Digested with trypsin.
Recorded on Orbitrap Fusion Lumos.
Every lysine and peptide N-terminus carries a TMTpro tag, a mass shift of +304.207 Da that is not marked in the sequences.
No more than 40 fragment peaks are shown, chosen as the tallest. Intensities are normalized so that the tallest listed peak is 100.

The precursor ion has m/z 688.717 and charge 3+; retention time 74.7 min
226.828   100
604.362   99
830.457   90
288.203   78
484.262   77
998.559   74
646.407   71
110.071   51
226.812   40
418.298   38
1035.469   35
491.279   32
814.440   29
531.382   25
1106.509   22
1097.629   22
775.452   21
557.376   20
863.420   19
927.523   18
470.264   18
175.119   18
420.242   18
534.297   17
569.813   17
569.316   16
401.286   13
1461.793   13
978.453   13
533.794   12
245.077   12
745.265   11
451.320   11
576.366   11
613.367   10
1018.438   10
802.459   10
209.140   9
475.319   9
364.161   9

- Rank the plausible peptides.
  DALPEHVAISNPLDLR
Est. probability: 0.99

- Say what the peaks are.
  110.07 → imm. H
175.12 → y1
288.20 → y2
364.16 → PEH internal
420.24 → b1
484.26 → b6^2
491.28 → b2
533.79 → b7^2
569.32 → b8^2
569.81 → b8^2+i
576.37 → a3
604.36 → b3
613.37 → y5
802.46 → a5
814.44 → y7
830.46 → b5
927.52 → y8
998.56 → y9
1097.63 → y10

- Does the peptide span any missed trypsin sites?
  It has none.

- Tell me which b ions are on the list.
  b1, b2, b3, b5, b6, b7 and b8.

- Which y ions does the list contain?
  y1, y2, y5, y7, y8, y9 and y10.

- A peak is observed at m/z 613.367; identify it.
  Identity of m/z 613.367: y5 - the last 5 residues (PLDLR), charge 1+.